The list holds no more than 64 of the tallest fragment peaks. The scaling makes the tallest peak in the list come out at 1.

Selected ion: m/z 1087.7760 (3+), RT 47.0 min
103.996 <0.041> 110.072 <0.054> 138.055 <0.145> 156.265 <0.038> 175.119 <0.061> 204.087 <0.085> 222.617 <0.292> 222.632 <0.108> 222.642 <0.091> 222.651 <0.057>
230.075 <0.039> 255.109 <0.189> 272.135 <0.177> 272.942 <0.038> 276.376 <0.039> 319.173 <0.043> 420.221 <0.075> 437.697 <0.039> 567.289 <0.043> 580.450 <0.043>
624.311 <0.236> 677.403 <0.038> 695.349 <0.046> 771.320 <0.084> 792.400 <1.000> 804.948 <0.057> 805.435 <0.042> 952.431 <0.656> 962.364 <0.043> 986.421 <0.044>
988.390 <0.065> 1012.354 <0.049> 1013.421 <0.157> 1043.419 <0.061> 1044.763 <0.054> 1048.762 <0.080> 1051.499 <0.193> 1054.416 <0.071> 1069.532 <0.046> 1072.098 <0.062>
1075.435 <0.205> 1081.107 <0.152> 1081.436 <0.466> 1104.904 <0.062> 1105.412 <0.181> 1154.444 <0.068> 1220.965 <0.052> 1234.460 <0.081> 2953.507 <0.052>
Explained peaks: 175.12 (y1 +R) | 319.17 (y3 +GS) | 420.22 (y4 +T) | 567.29 (y5 +F) | 624.31 (y6 +G) | 695.35 (y7 +A) | 792.40 (y8 +P) | 952.43 (y9 +C(+57.02)) | 1051.50 (y10 +V) | 771.32 (b7) | 230.08 (int(N(+0.98)GG)) | 110.07 (Imm-H)
Leading candidate: RPC(+57.02)QN(+0.98)GGQC(+57.02)HDSESSSYVC(+57.02)VC(+57.02)PAGFTGSR
Probability correct: 0.80
Also possible: RPC(+57.02)Q(+0.98)NGGQC(+57.02)HDSESSSYVC(+57.02)VC(+57.02)PAGFTGSR (prob. 0.10)
Localization is not certain.
Source protein: Basement membrane-specific heparan sulfate proteoglycan core protein (HSPG2, P98160)
Location: 3851-3879
Organism: Homo sapiens

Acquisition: Source species: Homo sapiens. Conditions of this sample: material: kidney tissue; method: LC-MS/MS, Q Exactive HF. MS2 fragmentation method: HCD.